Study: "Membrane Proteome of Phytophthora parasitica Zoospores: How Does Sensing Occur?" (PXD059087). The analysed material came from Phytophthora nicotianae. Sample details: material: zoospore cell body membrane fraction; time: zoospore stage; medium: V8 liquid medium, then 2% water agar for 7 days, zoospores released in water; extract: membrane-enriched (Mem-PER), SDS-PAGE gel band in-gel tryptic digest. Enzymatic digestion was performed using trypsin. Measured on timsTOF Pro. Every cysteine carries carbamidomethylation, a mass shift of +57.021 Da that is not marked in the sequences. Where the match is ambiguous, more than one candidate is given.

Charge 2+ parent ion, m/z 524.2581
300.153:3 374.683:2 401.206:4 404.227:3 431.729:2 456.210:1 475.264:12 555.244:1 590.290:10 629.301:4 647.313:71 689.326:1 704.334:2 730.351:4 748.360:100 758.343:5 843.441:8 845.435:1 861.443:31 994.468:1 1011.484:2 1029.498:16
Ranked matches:
  GELTGDAQTR: 99%
Modifications: none
Elemental formula: C41H70N14O18
Calculated monoisotopic mass: 1046.4993 Da
Mass error: +2.3 ppm
Intensity explained: 89%
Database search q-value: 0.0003
Peak identities: b_3 at 300.153 | y_7 2+ at 374.683 | b_4 at 401.206 | y_3 at 404.227 | y_4 at 475.264 | b_6-H2O at 555.244 | y_5 at 590.290 | y_6-H2O at 629.301 | y_6 at 647.313 | y_7-H2O at 730.351 | y_7 at 748.360 | y_8-H2O at 843.441 | y_8 at 861.443